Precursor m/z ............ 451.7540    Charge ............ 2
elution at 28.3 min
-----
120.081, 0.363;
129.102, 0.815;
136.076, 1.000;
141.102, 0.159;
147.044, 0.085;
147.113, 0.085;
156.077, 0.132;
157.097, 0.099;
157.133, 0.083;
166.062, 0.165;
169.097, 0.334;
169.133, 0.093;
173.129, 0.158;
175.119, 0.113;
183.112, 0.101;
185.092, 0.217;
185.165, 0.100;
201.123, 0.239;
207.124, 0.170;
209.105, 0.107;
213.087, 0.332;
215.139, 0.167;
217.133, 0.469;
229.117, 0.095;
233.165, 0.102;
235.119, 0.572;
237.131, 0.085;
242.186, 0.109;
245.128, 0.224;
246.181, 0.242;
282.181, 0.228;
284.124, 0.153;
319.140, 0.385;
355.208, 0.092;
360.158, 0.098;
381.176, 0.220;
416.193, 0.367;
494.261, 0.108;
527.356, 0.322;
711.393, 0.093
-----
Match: YPDPAIKV
Confidence: 0.40
Precursor neutral mass: 901.493 Da
Ion assignments:
* 136.076 = immonium Y
* 246.181 = y2
* 527.356 = y5

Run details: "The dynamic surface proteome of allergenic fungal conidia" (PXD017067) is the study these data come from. Experimental condition: organism: Alternaria alternata; material: resting conidia. The protein sample was treated with trypsin for digestion. Analysis was carried out on Q Exactive.